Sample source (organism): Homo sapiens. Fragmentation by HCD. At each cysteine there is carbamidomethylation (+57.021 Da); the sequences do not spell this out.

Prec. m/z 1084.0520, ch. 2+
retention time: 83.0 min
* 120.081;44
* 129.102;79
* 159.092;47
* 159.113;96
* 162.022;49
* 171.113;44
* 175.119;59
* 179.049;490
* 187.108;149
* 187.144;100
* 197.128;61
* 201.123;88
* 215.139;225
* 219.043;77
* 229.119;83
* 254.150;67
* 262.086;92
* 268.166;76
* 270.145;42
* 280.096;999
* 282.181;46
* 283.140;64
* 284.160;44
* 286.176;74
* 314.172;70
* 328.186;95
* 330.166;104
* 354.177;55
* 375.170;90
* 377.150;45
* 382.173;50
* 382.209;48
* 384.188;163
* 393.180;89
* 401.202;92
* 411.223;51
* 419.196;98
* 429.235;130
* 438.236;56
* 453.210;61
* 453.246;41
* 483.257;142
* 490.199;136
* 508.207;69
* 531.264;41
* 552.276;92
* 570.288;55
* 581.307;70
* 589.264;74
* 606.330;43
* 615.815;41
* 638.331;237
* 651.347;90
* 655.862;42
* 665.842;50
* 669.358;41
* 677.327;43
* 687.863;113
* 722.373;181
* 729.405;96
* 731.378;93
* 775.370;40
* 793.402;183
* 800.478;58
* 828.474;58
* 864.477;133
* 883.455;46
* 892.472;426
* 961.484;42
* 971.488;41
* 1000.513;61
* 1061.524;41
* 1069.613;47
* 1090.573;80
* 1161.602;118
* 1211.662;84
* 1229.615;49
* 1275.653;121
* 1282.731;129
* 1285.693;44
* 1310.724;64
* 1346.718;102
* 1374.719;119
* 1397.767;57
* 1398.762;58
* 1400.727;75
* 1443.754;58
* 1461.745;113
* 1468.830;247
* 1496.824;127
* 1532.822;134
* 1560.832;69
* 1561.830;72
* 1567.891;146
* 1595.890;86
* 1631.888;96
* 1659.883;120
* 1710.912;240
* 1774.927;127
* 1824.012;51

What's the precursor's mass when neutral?
Subtract 1.00728 from the m/z and multiply the result by 2: 2166.089 Da.

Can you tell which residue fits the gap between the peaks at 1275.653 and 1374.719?
The step is 99.066; valine (V) has residue mass 99.068 and matches it.

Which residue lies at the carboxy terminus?
Residue: cysteine (C).

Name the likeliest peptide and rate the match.
LTGM(+15.99)AFRVPTANVSVVDLTC (prob. 99%)

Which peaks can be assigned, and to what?
179.05 -> y1 | 280.10 -> y2 | 393.18 -> y3 | 508.21 -> y4 | 215.14 -> b2 | 419.20 -> b4 | 793.40 -> b7 | 892.47 -> b8 | 1090.57 -> b10 | 1161.60 -> b11 | 581.31 -> b11^2 | 1275.65 -> b12 | 638.33 -> b12^2 | 1374.72 -> b13 | 687.86 -> b13^2 | 1461.75 -> b14 | 731.38 -> b14^2 | 1560.83 -> b15 | 1659.88 -> b16 | 1774.93 -> b17 | 262.09 -> y2-H2O | 375.17 -> y3-H2O | 490.20 -> y4-H2O | 589.26 -> y5-H2O | 775.37 -> y7-H2O | 197.13 -> b2-H2O | 254.15 -> b3-H2O | 729.41 -> b7-CH4SO | 828.47 -> b8-CH4SO | 1310.72 -> b13-CH4SO | 1443.75 -> b14-H2O | 722.37 -> b14-H2O^2 | 1496.82 -> b15-CH4SO | 1595.89 -> b16-CH4SO | 1710.91 -> b17-CH4SO | 1824.01 -> b18-CH4SO | 187.14 -> a2 | 864.48 -> a8 | 1346.72 -> a13 | 1532.82 -> a15 | 1631.89 -> a16 | 159.11 -> int(VS-CO) | 187.11 -> int(VS) | 201.12 -> int(DL-CO) | 229.12 -> int(DL) | 268.17 -> int(VSV-H2O) | 270.15 -> int(PTA) | 286.18 -> int(VSV) | 314.17 -> int(VVD) | 328.19 -> int(VDL) | 330.17 -> int(DLT) | 377.15 -> int(TGM(+15.99)A) | 384.19 -> int(PTAN) | 401.20 -> int(SVVD) | 429.24 -> int(VDLT) | 483.26 -> int(PTANV) | 570.29 -> int(PTANVS) | 120.08 -> imm. F | 1561.83 -> b15 isotope

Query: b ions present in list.
b2, b4, b7, b8, b10, b11, b12, b13, b14, b15, b16 and b17.

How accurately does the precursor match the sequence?
The m/z calculates to 1084.0479, so the error is +3.8 ppm.